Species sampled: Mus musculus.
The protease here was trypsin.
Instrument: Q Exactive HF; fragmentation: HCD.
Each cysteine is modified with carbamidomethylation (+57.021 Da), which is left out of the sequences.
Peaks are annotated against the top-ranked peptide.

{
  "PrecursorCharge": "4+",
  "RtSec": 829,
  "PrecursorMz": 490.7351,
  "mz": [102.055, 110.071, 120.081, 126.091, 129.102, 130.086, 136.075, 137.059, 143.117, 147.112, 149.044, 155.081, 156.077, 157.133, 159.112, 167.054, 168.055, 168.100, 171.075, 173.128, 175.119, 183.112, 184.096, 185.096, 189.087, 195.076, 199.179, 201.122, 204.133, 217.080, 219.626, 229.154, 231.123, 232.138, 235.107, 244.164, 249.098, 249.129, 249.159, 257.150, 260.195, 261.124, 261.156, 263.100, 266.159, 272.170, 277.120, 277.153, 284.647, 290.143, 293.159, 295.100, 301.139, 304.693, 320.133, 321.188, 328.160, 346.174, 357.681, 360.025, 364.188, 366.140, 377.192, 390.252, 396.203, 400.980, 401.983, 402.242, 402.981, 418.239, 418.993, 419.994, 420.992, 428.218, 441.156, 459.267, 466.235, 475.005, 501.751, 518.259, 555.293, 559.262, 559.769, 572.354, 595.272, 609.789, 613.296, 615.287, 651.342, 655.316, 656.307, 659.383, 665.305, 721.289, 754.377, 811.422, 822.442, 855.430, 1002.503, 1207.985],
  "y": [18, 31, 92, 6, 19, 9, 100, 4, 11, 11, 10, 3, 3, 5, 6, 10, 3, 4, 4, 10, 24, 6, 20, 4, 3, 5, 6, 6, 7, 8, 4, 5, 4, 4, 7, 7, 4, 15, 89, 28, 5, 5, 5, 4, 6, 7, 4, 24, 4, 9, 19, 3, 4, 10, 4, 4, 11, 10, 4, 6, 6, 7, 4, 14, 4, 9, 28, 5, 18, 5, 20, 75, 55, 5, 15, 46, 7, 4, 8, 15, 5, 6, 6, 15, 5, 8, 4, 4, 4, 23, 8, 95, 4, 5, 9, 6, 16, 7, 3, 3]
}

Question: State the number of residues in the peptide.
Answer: 15 residues in total.

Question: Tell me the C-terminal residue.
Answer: Arginine, R.

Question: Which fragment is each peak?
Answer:
m/z 175.119: y1 +R
m/z 290.143: y2 +D
m/z 518.259: y3 +K(succ)
m/z 655.316: y4 +H
m/z 328.160: y4²⁺
m/z 754.377: y5 +V
m/z 855.430: y6 +T
m/z 428.218: y6²⁺
m/z 1002.503: y7 +F
m/z 501.751: y7²⁺
m/z 559.262: y8²⁺ +D
m/z 609.789: y9²⁺ +T
m/z 266.159: b2 +KH
m/z 466.235: b4 +EA
m/z 665.305: y10-H2O²⁺
m/z 377.192: b3-H2O
m/z 595.272: b10-NH3²⁺
m/z 102.055: imm(E)
m/z 110.071: imm(H)
m/z 120.081: imm(F)

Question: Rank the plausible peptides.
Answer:
1. KHEAFETDFTVHK(succ)DR (near certain)

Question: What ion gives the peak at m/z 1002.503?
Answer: At m/z 1002.503: y7, corresponding to the last 7 residues (FTVHKDR), charge 1+.

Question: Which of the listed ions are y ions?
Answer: y1, y2, y3, y4, y5, y6, y7, y8 and y9.

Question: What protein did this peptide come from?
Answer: Spectrin alpha chain, non-erythrocytic 1 (Sptan1, P16546), residues 1911 to 1925.

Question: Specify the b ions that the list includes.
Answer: b2 and b4.